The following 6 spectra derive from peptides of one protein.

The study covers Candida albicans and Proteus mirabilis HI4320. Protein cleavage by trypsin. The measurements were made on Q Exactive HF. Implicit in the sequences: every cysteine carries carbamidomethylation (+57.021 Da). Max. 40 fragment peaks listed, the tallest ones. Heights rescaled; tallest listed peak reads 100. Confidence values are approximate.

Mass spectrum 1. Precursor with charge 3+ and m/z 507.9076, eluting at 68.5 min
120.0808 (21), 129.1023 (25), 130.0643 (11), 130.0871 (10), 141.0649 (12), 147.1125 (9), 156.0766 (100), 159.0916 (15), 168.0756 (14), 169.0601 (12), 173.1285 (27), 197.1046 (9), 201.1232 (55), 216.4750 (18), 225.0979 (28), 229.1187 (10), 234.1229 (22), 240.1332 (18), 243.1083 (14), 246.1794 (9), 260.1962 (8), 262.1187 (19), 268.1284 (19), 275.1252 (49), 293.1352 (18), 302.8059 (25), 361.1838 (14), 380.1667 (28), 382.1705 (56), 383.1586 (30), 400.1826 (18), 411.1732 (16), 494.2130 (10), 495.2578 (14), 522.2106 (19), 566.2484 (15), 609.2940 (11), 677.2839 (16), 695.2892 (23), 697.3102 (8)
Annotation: y1 +H 156.0766, y2 +H 293.1352, y3 +S 380.1667, y4 +W 566.2484, y5 +E 695.2892, b4 400.1826, y2-H2O 275.1252, y5-H2O 677.2839, b2-H2O 168.0756, b2-NH3 169.0601, b3-NH3 268.1284, b4-H2O 382.1705, b4-NH3 383.1586, b5-H2O 495.2578, b6-H2O 609.2940, b7-NH3 697.3102, int(SI-CO) 173.1285, int(SH-CO) 197.1046, int(SI) 201.1232, int(SH) 225.0979, int(DI) 229.1187, W immonium 159.0916
Suggested sequence: QGVDINSIEWSHH [high, 99%]

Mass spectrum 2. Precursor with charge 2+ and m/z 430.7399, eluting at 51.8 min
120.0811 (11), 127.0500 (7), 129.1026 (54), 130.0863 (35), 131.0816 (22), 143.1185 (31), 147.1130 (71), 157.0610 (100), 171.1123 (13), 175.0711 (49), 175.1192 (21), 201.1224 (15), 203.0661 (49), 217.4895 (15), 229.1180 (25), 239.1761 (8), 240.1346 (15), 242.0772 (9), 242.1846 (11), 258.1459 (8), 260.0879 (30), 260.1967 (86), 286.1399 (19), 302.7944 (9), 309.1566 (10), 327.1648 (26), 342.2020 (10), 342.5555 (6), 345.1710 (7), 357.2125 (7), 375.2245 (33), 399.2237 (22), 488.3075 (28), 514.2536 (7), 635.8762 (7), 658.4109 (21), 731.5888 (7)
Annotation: y1 +K 147.1130, y2 +L 260.1967, y3 +D 375.2245, y4 +I 488.3075, y6 +GL 658.4109, b2 +SD 203.0661, b3 +G 260.0879, y1-H2O 129.1026, y1-NH3 130.0863, y2-H2O 242.1846, y3-H2O 357.2125, b3-H2O 242.0772, a2 175.0711, int(GL-CO) 143.1185, int(GL) 171.1123, int(ID-CO) 201.1224, int(ID) 229.1180, int(DGL) 286.1399, int(LID) 342.2020, int(DGLI) 399.2237
Suggested sequence: SDGLIDLK [high, 99%]

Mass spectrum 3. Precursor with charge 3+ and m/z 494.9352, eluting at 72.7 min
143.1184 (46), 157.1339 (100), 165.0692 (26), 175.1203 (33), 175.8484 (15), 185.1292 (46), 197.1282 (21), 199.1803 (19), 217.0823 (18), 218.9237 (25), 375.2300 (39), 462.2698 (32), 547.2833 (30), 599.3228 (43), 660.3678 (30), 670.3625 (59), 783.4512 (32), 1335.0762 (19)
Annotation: y1 +R 175.1203, y3 +SI 375.2300, y4 +S 462.2698, y5 +H 599.3228, y6 +A 670.3625, y7 +L 783.4512, b2 +AL 185.1292, a2 157.1339, int(TD) 217.0823
Suggested sequence: ALGLTDELAHSSIR [high, 99%]

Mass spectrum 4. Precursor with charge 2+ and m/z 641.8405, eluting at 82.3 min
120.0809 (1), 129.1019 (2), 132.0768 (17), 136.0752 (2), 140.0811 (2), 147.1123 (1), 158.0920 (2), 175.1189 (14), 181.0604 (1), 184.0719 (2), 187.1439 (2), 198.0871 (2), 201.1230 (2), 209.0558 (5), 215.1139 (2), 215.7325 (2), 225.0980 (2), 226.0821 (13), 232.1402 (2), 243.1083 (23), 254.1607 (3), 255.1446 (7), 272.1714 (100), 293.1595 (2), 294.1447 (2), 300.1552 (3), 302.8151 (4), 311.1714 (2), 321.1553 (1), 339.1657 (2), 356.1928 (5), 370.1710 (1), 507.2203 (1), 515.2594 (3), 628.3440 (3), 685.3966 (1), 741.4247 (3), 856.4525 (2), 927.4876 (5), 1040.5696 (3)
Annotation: y1 +R 175.1189, y2 +P 272.1714, y5 +GAD 515.2594, y6 +I 628.3440, y7 +L 741.4247, y8 +D 856.4525, y9 +A 927.4876, y10 +I 1040.5696, b2 +NQ 243.1083, b3 +I 356.1928, y1-NH3 158.0920, y2-H2O 254.1607, y2-NH3 255.1446, y3-NH3 370.1710, b2-H2O 225.0980, b2-NH3 226.0821, b3-NH3 339.1657, a2 215.1139, int(IAD) 300.1552
Suggested sequence: NQIADLIGADPR [high, 99%]

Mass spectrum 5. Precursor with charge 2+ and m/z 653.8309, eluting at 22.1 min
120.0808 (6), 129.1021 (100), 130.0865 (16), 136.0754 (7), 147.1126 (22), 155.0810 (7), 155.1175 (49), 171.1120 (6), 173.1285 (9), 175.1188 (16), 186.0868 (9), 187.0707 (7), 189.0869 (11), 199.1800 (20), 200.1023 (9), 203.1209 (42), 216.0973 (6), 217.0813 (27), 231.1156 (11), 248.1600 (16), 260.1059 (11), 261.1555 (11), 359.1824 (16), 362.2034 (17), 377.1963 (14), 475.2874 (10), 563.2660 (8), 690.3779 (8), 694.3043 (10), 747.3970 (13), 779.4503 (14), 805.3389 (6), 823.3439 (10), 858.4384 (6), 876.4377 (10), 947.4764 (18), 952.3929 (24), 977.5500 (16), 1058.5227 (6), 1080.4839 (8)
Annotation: y1 +K 147.1126, y2 +T 248.1600, y5 +ADE 563.2660, y6 +M 694.3043, y7 +E 823.3439, y8 +E 952.3929, y9 +K 1080.4839, y1-H2O 129.1021, y1-NH3 130.0865, y7-H2O 805.3389, a2 199.1800
Suggested sequence: ILKEEMADETK [high, 99%]

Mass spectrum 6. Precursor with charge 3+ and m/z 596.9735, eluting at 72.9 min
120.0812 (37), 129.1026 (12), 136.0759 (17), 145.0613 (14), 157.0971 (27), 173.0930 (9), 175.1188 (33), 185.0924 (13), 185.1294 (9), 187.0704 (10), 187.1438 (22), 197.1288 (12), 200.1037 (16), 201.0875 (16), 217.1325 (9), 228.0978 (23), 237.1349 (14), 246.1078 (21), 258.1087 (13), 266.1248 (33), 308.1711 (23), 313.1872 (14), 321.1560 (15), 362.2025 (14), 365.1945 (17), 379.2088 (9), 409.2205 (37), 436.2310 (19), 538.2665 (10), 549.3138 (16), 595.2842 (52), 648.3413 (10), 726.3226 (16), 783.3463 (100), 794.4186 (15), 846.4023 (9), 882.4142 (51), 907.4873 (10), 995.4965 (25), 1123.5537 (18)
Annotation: y1 +R 175.1188, y3 +AY 409.2205, y4 +E 538.2665, y5 +G 595.2842, y6 +M 726.3226, y7 +G 783.3463, y8 +V 882.4142, y9 +I 995.4965, y10 +Q 1123.5537, b2 +SG 145.0613, b3 +T 246.1078, b8 794.4186, b9 +I 907.4873, y2-NH3 321.1560, b3-H2O 228.0978, b7-H2O 648.3413, int(VG-CO) 129.1026, int(VG) 157.0971, int(EA-CO) 173.0930, int(LA) 185.1294, int(GE) 187.0704, int(EA) 201.0875, int(VH) 237.1349, int(GEA) 258.1087, int(HQ) 266.1248, int(AVH) 308.1711, int(VHQ) 365.1945, int(HQI) 379.2088, int(AVHQ) 436.2310, Y immonium 136.0759
Suggested sequence: SGTLAVHQIVGMGEAYR [high, 99%]

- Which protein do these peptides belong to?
  Cysteine desulfurase IscS (iscS, B4EZU8, Proteus mirabilis).

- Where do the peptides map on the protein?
  NQIADLIGADPR (56-67), SDGLIDLK (128-135), SGTLAVHQIVGMGEAYR (241-257), ILKEEMADETK (258-268), ALGLTDELAHSSIR (341-354), QGVDINSIEWSHH (392-404).

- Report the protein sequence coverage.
  Covered residues: 75/404 (19%).